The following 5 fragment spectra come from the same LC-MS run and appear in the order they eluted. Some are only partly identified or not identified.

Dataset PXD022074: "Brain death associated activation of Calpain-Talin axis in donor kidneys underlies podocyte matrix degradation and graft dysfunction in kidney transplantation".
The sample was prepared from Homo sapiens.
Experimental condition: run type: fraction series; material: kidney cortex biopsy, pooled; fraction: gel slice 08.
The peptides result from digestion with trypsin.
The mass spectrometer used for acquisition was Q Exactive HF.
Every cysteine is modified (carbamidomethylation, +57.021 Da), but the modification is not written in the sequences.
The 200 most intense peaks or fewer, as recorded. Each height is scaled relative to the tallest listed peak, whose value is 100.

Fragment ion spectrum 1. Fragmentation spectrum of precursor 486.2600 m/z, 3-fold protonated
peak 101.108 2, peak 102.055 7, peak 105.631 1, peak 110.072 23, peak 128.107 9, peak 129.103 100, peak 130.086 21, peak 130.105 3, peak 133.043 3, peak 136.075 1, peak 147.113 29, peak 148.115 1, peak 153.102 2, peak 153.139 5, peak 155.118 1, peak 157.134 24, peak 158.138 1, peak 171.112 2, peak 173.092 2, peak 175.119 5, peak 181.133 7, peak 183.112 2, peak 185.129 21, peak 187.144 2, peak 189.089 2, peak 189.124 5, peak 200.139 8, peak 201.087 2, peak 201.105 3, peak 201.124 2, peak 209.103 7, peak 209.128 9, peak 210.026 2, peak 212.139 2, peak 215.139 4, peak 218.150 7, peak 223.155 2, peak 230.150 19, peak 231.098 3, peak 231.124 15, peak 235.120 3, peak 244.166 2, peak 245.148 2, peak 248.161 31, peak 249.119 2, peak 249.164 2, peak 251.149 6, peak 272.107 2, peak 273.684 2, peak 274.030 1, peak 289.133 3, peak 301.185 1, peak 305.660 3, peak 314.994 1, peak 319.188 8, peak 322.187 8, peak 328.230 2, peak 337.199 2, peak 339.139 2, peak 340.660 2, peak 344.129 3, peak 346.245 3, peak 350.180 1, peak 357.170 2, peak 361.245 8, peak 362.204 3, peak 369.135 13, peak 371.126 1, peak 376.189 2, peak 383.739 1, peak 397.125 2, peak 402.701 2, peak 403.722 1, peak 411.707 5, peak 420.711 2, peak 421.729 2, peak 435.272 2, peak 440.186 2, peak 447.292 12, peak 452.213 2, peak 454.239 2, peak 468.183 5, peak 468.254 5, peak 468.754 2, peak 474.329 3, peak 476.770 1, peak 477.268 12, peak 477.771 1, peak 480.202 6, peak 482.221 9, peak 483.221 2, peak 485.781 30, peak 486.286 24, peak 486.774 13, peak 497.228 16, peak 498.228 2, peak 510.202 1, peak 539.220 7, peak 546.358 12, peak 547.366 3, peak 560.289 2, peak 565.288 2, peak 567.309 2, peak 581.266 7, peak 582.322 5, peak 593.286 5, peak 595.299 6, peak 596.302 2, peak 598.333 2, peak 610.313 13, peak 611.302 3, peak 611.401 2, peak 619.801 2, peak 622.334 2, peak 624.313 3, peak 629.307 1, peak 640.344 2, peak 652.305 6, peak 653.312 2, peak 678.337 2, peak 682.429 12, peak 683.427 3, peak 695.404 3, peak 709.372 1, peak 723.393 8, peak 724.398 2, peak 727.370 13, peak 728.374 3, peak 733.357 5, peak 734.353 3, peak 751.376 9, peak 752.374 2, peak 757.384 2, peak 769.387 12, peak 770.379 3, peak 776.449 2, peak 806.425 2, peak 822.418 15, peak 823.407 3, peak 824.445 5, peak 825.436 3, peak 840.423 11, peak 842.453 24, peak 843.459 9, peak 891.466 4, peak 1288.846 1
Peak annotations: 101.11 (Imm-K), 102.06 (Imm-E), 110.07 (Imm-H), 129.10 (y1-18), 130.09 (y1-17), 130.11 (y1-18 iso1), 147.11 (y1), 148.12 (y1 iso1), 183.11 (b2-17), 200.14 (b2), 201.12 (y2-17), 218.15 (y2), 273.68 (y5(2+)), 319.19 (b3-18), 337.20 (b3), 340.66 (b6(2+)), 346.25 (y3), 447.29 (y4), 546.36 (y5), 547.37 (y5 iso1), 560.29 (y10(2+)), 565.29 (b5), 611.30 (b11-17(2+)), 776.45 (y7), 891.47 (y8)
ID: AKHPMDTEVTKAK selected as M+1
Certainty: 99%
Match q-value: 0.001; Protein's organism: Homo sapiens; Measured neutral mass: 1455.758 Da (M+1 peak)

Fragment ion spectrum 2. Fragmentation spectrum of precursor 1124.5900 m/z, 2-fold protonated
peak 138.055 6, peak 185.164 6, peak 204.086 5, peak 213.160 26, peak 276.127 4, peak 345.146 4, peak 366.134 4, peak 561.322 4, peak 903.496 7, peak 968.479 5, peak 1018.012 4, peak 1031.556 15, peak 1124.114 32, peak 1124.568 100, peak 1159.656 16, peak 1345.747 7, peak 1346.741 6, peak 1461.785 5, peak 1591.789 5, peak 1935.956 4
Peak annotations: 185.16 (a2), 213.16 (b2), 561.32 (y4), 903.50 (y8), 968.48 (y18(2+)), 1018.01 (y19(2+)), 1031.56 (y9), 1159.66 (y10), 1345.75 (y12), 1346.74 (y12 iso1), 1591.79 (y14), 1935.96 (y18)
ID: VLVAGDTMDSVKQSAALCLLR selected as M+1
Certainty: 90%
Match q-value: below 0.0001; Protein's organism: Homo sapiens; Measured neutral mass: 2247.165 Da (M+1 peak)

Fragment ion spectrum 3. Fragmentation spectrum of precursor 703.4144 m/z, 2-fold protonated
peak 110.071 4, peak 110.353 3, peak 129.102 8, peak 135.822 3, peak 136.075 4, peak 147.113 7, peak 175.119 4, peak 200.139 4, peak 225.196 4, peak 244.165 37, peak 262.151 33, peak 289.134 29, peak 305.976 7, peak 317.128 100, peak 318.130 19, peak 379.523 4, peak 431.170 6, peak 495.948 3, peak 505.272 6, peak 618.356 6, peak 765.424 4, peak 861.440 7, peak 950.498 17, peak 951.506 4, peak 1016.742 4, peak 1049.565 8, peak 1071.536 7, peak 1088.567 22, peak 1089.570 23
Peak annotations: 110.07 (Imm-H), 129.10 (y1-18), 147.11 (y1), 225.20 (a2), 244.17 (y2), 505.27 (b4), 618.36 (b5), 765.42 (b6), 950.50 (b8), 951.51 (b8 iso1), 1049.57 (b9)
ID: (+26.02)-LLDHLFANVIPK
Certainty: 85%
Error: +0.9 ppm; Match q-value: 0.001; Protein's organism: Homo sapiens; Measured neutral mass: 1404.814 Da

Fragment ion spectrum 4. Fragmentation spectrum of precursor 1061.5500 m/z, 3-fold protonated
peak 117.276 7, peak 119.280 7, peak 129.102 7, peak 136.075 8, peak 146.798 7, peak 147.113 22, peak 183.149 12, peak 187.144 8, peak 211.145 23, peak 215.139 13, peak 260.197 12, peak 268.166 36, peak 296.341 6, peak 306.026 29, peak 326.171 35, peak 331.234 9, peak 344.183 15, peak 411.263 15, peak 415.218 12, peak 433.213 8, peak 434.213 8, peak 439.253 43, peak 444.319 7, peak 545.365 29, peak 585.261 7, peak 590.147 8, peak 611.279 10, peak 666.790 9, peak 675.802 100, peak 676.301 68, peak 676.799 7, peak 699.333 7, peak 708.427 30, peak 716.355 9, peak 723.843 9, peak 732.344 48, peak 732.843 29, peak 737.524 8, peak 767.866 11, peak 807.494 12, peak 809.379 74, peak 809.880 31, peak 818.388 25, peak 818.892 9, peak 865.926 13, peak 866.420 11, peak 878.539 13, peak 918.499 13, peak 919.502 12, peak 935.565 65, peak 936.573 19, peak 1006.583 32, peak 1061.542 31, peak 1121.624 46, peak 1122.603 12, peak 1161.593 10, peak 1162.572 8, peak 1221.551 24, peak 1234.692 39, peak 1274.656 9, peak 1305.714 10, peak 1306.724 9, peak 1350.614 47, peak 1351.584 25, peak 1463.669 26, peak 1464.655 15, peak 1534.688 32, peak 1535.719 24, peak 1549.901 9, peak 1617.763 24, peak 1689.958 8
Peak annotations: 129.10 (y1-18), 136.08 (Imm-Y), 147.11 (y1), 183.15 (a2), 187.14 (internal TI-28), 211.15 (b2), 215.14 (internal TI), 260.20 (y2), 326.17 (b3), 331.23 (y3), 344.18 (internal TIE), 411.26 (a4), 415.22 (internal ELAT), 439.25 (b4), 444.32 (y4), 545.37 (y5), 611.28 (b10(2+)), 666.79 (b11-18(2+)), 675.80 (b11(2+)), 676.30 (b11(2+) iso1), 676.80 (b11(2+) iso2), 699.33 (b6), 708.43 (y6), 723.84 (b12-17(2+)), 732.34 (b12(2+)), 732.84 (b12(2+) iso1), 767.87 (b13(2+)), 807.49 (y7), 809.38 (b7-18), 818.39 (b14(2+)), 818.89 (b14(2+) iso1), 865.93 (b15-18(2+)), 866.42 (b15-18(2+) iso1), 878.54 (y8), 935.57 (y9), 936.57 (y9 iso1), 1006.58 (y10), 1061.54 (precursor(3+)), 1121.62 (y11), 1221.55 (b10), 1234.69 (y12), 1350.61 (b11), 1463.67 (b12), 1617.76 (b14-18)
ID: (+26.02)-LADLMEQHQEELATIEALDAGAVYTLALK
Certainty: 80%
Measured neutral mass: 3181.628 Da

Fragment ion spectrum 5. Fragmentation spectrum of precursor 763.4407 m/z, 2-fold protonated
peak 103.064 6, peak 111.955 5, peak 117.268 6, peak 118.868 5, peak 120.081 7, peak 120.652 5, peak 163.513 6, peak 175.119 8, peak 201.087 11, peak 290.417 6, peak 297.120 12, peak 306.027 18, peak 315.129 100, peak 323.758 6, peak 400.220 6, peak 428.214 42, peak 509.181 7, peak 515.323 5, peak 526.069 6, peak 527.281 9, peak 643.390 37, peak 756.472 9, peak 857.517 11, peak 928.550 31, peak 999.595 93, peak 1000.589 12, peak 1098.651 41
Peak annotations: 175.12 (y1), 201.09 (b2), 297.12 (b3-18), 315.13 (b3), 400.22 (a4), 428.21 (b4), 515.32 (y4), 527.28 (b5), 643.39 (y6), 756.47 (y7), 857.52 (y8), 928.55 (y9), 999.60 (y10), 1098.65 (y11)
ID: (+42.01)-SANLVAATLGAILNR
Certainty: 85%
Error: +2.9 ppm; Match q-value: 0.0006; Protein's organism: Homo sapiens; Measured neutral mass: 1524.867 Da